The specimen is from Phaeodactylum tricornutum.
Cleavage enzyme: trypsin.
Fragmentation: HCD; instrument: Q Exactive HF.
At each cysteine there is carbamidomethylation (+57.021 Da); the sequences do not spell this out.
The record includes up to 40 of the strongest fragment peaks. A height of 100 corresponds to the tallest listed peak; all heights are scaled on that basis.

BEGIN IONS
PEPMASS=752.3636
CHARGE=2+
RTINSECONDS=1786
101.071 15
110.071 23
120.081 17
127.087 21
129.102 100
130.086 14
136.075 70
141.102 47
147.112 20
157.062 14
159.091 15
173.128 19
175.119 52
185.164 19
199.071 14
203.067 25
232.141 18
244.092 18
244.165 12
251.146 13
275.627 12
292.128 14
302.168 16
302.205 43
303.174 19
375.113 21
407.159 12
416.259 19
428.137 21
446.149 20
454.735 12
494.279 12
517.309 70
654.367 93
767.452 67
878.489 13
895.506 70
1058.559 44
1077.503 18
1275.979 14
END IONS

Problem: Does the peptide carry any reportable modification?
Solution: No modification to report.

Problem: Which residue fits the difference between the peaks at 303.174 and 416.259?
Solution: The gap amounts to 113.085; the matching residue is leucine or isoleucine (L/I) at residue mass 113.084.

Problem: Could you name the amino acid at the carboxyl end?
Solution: The residue is arginine (R).

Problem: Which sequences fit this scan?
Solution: SDDGAYQIHTLAGR - 0.99

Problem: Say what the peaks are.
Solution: 101.071 = imm. Q, 110.071 = imm. H, 136.075 = imm. Y, 175.119 = y1+, 203.067 = b2+, 232.141 = y2+, 244.092 = internal DGA, 292.128 = internal YQ, 303.174 = y3+, 375.113 = b4+, 416.259 = y4+, 428.137 = b5-H2O+, 446.149 = b5+, 517.309 = y5+, 654.367 = y6+, 767.452 = y7+, 878.489 = y8-NH3+, 895.506 = y8+, 1058.559 = y9+

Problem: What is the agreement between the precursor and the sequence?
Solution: With a calculated m/z of 752.3630, the error comes to +0.8 ppm.

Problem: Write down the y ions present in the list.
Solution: y1, y2, y3, y4, y5, y6, y7, y8 and y9.

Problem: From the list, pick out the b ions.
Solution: b2, b4 and b5.

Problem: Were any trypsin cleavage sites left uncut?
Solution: No.